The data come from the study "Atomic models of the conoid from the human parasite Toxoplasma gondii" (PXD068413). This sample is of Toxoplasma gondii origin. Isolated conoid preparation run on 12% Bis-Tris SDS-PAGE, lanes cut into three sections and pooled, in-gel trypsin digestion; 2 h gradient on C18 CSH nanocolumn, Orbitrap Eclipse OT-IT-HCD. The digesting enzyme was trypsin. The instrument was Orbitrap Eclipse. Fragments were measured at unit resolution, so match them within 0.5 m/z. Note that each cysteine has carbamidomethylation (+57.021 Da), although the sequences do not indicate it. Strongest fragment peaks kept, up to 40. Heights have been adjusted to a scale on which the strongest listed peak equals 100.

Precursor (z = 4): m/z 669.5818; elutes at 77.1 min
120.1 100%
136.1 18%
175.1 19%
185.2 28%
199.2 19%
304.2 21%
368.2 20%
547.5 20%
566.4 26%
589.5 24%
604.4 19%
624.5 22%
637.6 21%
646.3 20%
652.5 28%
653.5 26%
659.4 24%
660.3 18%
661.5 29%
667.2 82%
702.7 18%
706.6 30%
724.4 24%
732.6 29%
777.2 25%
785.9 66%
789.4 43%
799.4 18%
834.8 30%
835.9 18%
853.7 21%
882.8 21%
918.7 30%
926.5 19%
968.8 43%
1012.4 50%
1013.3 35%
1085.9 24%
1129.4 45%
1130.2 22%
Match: SSFPSFSTEELEQLEAHRPQSLR, probability 99%
PTMs: none | Chemical formula: C116H179N33O40 | Monoisotopic mass: 2674.2987 Da | Precursor mass error: -0.2 ppm | Explained intensity: 44% | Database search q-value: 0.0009 | From protein: Glucose inhibited division protein A subfamily protein (TGME49_242010, S8GFK7) | Protein positions: 1459-1481 | Observed mass: 2674.298 Da | Order not fixed by the main ion series: S1-F3, T8-E9, E12-L14, E15-R23
Interpreted peaks:
Imm-F	120.1
y1 or b2	175.1
b3-H2O	304.2
y9++	547.5
y16+++	646.3
y12++	732.6
y20+++	785.9
y13++	789.4
y21+++ or b22+++	834.8
y14++	853.7
y16++	968.8
y17++	1012.4
y18++	1085.9
y19++	1129.4